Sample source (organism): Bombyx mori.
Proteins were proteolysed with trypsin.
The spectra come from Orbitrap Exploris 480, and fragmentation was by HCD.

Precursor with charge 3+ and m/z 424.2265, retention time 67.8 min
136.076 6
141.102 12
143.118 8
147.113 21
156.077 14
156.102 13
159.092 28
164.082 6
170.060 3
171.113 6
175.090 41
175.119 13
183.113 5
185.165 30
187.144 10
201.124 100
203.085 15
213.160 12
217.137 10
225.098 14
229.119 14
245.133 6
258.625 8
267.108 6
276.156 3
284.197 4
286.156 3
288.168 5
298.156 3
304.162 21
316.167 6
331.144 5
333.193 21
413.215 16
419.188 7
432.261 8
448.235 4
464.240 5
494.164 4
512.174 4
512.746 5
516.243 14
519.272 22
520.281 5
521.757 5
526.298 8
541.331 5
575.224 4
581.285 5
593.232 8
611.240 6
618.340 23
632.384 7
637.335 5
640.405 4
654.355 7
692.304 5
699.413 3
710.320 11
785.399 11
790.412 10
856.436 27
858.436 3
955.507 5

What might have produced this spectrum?
AMLVAMQLHEK
P(correct): 99%

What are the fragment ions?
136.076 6 none
141.102 12 none
143.118 8 none
147.113 21 y1+
156.077 14 none
156.102 13 none
159.092 28 none
164.082 6 none
170.060 3 none
171.113 6 none
175.090 41 a2+
175.119 13 none
183.113 5 none
185.165 30 none
187.144 10 none
201.124 100 none
203.085 15 b2+
213.160 12 none
217.137 10 none
225.098 14 none
229.119 14 none
245.133 6 none
258.625 8 none
267.108 6 none
276.156 3 y2+
284.197 4 internal LVA
286.156 3 none
288.168 5 none
298.156 3 b3-H2O+
304.162 21 none
316.167 6 b3+
331.144 5 internal AMQ
333.193 21 none
413.215 16 y3+
419.188 7 none
432.261 8 none
448.235 4 none
464.240 5 none
494.164 4 none
512.174 4 none
512.746 5 none
516.243 14 none
519.272 22 none
520.281 5 none
521.757 5 none
526.298 8 y4+
541.331 5 none
575.224 4 none
581.285 5 none
593.232 8 none
611.240 6 none
618.340 23 none
632.384 7 none
637.335 5 y5-NH3+
640.405 4 none
654.355 7 y5+
692.304 5 none
699.413 3 none
710.320 11 none
785.399 11 y6+
790.412 10 none
856.436 27 y7+
858.436 3 none
955.507 5 y8+